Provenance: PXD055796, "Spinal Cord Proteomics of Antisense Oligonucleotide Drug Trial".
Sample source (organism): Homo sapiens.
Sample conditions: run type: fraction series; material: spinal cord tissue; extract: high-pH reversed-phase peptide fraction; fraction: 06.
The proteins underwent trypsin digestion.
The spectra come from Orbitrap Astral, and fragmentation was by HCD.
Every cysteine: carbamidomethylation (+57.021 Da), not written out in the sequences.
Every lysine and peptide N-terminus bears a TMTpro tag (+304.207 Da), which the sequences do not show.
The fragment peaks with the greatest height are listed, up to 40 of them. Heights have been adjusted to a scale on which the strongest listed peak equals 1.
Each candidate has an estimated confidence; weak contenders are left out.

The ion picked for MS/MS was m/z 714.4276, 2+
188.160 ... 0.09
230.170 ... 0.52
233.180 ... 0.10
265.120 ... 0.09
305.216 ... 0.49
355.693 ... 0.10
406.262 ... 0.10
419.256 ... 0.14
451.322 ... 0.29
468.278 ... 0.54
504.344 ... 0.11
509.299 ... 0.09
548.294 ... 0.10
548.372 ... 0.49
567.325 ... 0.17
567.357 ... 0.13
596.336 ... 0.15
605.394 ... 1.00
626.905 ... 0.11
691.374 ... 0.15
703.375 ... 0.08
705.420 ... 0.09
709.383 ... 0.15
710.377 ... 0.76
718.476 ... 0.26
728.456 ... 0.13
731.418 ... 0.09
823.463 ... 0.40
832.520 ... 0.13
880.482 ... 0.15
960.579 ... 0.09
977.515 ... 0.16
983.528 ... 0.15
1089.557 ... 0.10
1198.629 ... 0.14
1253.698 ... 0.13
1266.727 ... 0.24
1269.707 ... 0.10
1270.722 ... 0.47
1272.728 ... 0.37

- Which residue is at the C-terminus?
  K (lysine).

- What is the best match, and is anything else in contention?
  #1 YQNIGPK (prob. 99%)

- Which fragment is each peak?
  305.216: whole tag
451.322: y(1)
468.278: b(1)
548.372: y(2)
596.336: b(2)
605.394: y(3)
705.420: parent-H2O^2+
710.377: b(3)
718.476: y(4)
823.463: b(4)
832.520: y(5)
880.482: b(5)
960.579: y(6)

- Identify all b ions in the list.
  b1, b2, b3, b4 and b5.

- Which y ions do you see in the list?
  y1, y2, y3, y4, y5 and y6.

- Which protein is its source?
  Aldehyde oxidase (AOX1, Q06278), residues 567 to 573.